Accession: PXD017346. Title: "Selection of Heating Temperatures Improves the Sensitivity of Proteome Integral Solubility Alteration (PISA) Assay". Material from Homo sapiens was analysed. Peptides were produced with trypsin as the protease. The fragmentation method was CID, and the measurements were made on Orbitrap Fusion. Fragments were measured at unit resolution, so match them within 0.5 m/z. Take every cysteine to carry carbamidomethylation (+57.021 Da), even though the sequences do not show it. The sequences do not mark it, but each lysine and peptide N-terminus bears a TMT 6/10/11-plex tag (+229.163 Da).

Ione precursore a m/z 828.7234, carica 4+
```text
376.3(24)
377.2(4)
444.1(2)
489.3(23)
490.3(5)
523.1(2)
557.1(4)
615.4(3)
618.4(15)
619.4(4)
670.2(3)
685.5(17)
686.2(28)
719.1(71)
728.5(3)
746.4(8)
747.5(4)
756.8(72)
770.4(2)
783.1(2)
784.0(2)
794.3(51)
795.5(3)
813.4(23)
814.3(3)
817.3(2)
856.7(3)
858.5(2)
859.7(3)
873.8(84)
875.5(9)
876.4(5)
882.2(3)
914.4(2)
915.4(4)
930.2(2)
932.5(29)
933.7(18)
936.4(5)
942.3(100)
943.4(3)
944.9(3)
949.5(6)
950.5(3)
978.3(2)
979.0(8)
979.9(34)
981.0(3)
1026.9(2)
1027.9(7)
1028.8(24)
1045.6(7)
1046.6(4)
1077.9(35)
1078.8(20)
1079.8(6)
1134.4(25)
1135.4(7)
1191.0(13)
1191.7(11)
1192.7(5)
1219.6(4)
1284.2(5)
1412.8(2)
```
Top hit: LLTQLHYCESTGIPLVVIIGEQELK
P(correct): 99%
Modifications: only the fixed ones
Calculated mass: 3310.8616 Da
Intensity explained: 39%
Bond coverage: 9 of 24
Protein match: Histidine--tRNA ligase, mitochondrial (HARS2, P49590)
Residues: 449-473
Interpreted peaks: 376.3 [y1] | 377.2 [y1 M+1] | 489.3 [y2] | 490.3 [y2 M+1] | 618.4 [y3] | 619.4 [y3 M+1] | 685.5 [b4 or b9-H2O++] | 728.5 [y4-H2O] | 746.4 [y4] | 747.5 [y4 M+1] | 784.0 [y12++] | 858.5 [y5-NH3] | 873.8 [b13++] | 875.5 [y5] | 876.4 [y5 M+1] | 914.4 [y6-H2O] | 915.4 [y6-NH3] | 932.5 [y6] | 933.7 [y6 M+1] | 1045.6 [y7] | 1046.6 [y7 M+1] | 1077.9 [b17++] | 1134.4 [b18++] | 1191.0 [b19++]